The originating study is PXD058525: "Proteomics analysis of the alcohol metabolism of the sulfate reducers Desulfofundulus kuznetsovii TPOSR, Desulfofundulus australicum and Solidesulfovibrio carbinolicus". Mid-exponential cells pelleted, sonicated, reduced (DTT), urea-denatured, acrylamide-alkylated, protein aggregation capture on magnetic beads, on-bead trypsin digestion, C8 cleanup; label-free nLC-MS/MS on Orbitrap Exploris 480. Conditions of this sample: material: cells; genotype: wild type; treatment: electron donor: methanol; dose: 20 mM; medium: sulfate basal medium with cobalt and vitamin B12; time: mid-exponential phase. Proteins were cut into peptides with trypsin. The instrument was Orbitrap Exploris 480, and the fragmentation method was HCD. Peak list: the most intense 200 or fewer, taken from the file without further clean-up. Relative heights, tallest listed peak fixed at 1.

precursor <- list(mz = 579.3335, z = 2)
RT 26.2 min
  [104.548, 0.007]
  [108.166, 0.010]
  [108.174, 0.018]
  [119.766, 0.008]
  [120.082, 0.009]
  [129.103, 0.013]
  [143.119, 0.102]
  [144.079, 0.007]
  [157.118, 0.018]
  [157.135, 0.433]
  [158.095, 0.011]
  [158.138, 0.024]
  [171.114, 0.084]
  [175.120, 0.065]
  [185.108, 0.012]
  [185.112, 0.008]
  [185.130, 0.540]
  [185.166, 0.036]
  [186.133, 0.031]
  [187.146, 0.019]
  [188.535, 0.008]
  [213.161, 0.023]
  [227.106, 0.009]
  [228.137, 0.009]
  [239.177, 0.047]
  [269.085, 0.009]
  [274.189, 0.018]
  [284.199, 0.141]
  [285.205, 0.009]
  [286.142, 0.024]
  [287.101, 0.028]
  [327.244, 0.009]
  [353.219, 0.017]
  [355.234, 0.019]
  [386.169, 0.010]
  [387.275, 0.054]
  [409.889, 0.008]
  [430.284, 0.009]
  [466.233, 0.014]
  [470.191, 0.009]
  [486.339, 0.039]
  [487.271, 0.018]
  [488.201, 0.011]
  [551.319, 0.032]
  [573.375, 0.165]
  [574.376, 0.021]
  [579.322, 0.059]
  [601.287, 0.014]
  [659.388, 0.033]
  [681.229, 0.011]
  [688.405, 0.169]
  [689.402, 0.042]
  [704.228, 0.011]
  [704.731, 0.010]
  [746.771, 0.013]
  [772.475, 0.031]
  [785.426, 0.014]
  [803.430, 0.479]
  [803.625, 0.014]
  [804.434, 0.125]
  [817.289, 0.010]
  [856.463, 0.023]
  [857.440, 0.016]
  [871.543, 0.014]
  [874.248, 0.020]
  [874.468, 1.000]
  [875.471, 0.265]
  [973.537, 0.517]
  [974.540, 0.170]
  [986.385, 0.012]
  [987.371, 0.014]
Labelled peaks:
y1 +R	175.120
y2 +V	274.189
y3 +L	387.275
y4 +V	486.339
y5 +S	573.375
y6 +D	688.405
y7 +D	803.430
y8 +A	874.468
y9 +V	973.537
y9^2+	487.271
b2 +AL	185.130
b3 +V	284.199
b4 +A	355.234
y1-NH3	158.095
y7-H2O	785.426
y8-H2O	856.463
y8-NH3	857.440
a2	157.135
internal-VA-CO	143.119
internal-VA	171.114
internal-LV-CO	185.166
internal-LV	213.161
internal-VAD	286.142
a2 13C	158.138
b2 13C	186.133
b3 13C	285.205
y5 13C	574.376
y6 13C	689.402
y7 13C	804.434
y8 13C	875.471
y9 13C	974.540
Peptide candidates:
  ALVADDSVLVR	99%
Theoretical neutral mass: 1156.6452 Da | Bond coverage: 9 of 10 | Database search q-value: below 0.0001 | Measured neutral mass: 1156.652 Da | Order not shown by the fragments: A1-L2